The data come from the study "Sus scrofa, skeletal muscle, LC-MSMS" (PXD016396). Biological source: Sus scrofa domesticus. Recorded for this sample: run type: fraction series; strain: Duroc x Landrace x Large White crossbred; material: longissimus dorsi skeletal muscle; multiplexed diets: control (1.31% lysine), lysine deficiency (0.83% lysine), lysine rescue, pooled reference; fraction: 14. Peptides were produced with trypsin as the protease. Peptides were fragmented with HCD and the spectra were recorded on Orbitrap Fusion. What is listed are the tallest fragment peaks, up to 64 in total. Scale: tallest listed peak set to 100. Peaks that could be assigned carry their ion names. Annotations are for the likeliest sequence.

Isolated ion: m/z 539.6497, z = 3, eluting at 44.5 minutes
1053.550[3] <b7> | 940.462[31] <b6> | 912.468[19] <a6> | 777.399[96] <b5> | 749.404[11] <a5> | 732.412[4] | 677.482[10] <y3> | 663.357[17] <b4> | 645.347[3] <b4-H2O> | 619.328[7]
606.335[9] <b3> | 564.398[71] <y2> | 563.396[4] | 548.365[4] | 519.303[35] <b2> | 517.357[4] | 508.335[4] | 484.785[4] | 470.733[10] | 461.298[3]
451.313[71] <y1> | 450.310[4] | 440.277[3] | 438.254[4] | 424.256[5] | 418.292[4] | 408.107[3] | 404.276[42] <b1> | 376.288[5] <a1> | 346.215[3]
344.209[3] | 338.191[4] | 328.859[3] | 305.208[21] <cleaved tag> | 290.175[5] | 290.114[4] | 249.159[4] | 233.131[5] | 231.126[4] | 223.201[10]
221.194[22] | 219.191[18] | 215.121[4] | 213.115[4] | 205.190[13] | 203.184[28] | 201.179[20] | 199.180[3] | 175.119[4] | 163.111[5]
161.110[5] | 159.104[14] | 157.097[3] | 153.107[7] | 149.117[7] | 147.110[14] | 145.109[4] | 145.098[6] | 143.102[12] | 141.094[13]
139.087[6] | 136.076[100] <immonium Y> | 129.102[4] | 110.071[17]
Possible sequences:
  (itraq8)-VDSGNYILK(itraq8) | 0.99
Mods: an iTRAQ 8-plex tag on the N-terminus and an iTRAQ 8-plex tag on K9; Formula: C59[13C]14H121N17[15N]2O21; Calculated monoisotopic mass: 1615.9395 Da; Intensity explained: 61%; Observed mass: 1615.927 Da